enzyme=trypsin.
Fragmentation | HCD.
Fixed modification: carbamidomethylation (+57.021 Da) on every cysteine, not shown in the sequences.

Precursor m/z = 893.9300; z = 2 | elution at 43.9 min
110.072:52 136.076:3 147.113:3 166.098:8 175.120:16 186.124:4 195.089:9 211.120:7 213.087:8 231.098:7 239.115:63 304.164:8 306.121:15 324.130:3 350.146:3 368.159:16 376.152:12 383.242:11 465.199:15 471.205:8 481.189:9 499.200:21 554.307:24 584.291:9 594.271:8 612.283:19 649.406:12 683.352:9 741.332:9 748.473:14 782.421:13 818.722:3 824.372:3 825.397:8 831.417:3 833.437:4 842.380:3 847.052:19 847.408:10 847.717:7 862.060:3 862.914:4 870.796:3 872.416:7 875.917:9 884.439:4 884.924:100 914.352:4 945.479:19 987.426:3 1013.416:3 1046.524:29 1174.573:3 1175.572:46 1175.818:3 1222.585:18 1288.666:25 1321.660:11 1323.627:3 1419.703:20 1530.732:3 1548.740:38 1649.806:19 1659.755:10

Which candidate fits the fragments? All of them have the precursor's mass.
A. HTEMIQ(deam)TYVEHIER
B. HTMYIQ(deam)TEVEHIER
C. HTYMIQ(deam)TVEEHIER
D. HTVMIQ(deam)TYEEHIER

A
Ion types: b and y; matched: 19 for A, 9 for B, 8 for C and 8 for D.

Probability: 99%
Peak labels: 175.12: y1 +R, 304.16: y2 +E, 554.31: y4 +HI, 683.35: y5 +E, 782.42: y6 +V, 945.48: y7 +Y, 1046.52: y8 +T, 1175.57: y9 +Q(deam), 1288.67: y10 +I, 1419.70: y11 +M, 1548.74: y12 +E, 1649.81: y13 +T, 825.40: y13^2+, 239.12: b2 +HT, 368.16: b3 +E, 499.20: b4 +M, 612.28: b5 +I, 741.33: b6 +Q(deam), 842.38: b7 +T, 1530.73: y12-18, 350.15: b3-18, 481.19: b4-18, 594.27: b5-18, 824.37: b7-18, 987.43: b8-18, 211.12: a2, 471.21: a4, 584.29: a5, 884.92: p-18^2+, 213.09: int TE-18, 231.10: int TE, 110.07: H immonium, 136.08: Y immonium